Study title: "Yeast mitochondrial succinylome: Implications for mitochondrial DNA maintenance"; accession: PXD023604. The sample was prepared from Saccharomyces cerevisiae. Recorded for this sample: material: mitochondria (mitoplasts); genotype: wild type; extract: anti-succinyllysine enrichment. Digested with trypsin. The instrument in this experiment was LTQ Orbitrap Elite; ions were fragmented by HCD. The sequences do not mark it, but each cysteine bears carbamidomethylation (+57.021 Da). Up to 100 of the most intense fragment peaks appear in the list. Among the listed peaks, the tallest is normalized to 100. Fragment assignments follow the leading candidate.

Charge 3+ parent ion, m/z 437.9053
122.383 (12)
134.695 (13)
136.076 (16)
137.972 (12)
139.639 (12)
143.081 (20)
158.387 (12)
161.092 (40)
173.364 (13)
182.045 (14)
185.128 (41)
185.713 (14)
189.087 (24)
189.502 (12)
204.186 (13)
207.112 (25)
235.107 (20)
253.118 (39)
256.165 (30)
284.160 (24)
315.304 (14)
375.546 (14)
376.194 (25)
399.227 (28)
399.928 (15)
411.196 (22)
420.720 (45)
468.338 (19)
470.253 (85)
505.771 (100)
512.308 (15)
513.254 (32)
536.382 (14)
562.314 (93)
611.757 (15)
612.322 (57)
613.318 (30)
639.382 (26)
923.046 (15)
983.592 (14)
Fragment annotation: 376.194 is y4; 513.254 is y5 +H; 612.322 is y6 +V; 420.720 is y7^2+ +K(succ); 470.253 is y8^2+ +V; 505.771 is y9^2+ +A; 562.314 is y10^2+ +L; 189.087 is b2 +ST; 284.160 is b3-H2O; 161.092 is a2; 185.128 is internal LA; 399.227 is internal AVK(succ); 512.308 is internal LAVK(succ)
Call: STLAVK(succ)VHGGSR, 90%
Elemental formula: C55H94N18O19
Error: -0.1 ppm
Share of listed intensity explained: 56%
Bond coverage: 7 of 11
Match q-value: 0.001
From protein: Cytochrome b-c1 complex subunit 2, mitochondrial (QCR2, P07257)
Specificity: one end was not made by the enzyme